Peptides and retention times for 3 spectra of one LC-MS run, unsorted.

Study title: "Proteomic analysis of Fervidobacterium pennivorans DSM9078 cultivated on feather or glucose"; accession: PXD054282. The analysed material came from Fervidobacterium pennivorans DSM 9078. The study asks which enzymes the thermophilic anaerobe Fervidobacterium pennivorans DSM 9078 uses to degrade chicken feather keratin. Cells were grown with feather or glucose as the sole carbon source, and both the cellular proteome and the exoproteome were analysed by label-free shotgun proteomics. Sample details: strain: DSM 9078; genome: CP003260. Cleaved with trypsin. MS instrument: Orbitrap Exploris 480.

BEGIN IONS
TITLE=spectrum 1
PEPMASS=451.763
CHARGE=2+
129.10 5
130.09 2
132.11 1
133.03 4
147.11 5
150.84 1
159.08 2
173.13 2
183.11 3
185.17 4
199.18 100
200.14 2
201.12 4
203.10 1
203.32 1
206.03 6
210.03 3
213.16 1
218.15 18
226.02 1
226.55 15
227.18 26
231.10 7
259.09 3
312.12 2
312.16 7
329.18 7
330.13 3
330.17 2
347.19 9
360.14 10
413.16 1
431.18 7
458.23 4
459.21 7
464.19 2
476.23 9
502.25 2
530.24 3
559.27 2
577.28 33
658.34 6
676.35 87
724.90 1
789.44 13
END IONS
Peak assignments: 129.10 [y1-H2O], 130.09 [y1-NH3], 147.11 [y1], 185.17 [IV-CO internal], 199.18 [a2], 200.14 [y2-H2O], 201.12 [y2-NH3], 203.10 [TE-CO internal], 213.16 [IV internal], 218.15 [y2], 227.18 [b2], 231.10 [TE internal], 259.09 [EE internal], 312.12 [EEA-H2O internal], 329.18 [y3-H2O], 330.13 [EEA internal], 347.19 [y3], 360.14 [TEE internal], 431.18 [TEEA internal], 458.23 [y4-H2O], 459.21 [y4-NH3], 476.23 [y4], 559.27 [y5-H2O], 577.28 [y5], 658.34 [y6-H2O], 676.35 [y6], 789.44 [y7]
Putative IDs:
1. LIVTEEAK (99%)
tR = 26.4 min

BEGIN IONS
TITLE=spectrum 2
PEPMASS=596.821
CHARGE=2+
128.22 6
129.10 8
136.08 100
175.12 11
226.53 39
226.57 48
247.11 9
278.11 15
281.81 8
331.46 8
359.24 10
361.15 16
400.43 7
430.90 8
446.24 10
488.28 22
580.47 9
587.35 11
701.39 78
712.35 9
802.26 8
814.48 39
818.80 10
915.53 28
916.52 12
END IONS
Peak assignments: 136.08 [imm Y], 175.12 [y1], 278.11 [b3], 359.24 [y3], 361.15 [b4-H2O], 488.28 [y4], 587.35 [y5], 701.39 [y6], 814.48 [y7], 915.53 [y8]
Putative IDs:
1. GGYTINVELAR (99%)
tR = 58.2 min

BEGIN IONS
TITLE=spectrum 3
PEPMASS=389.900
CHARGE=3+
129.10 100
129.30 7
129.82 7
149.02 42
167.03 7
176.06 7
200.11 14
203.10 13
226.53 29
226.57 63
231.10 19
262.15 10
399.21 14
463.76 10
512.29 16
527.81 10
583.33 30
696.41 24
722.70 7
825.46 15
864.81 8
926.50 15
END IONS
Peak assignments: 200.11 [y3(2+)], 262.15 [y2], 399.21 [y3], 463.76 [y8(2+)], 512.29 [y4], 527.81 [y9(2+)], 583.33 [y5], 696.41 [y6], 825.46 [y7], 926.50 [y8]
Putative IDs:
1. IKTEIALHSR (99%)
tR = 19.7 min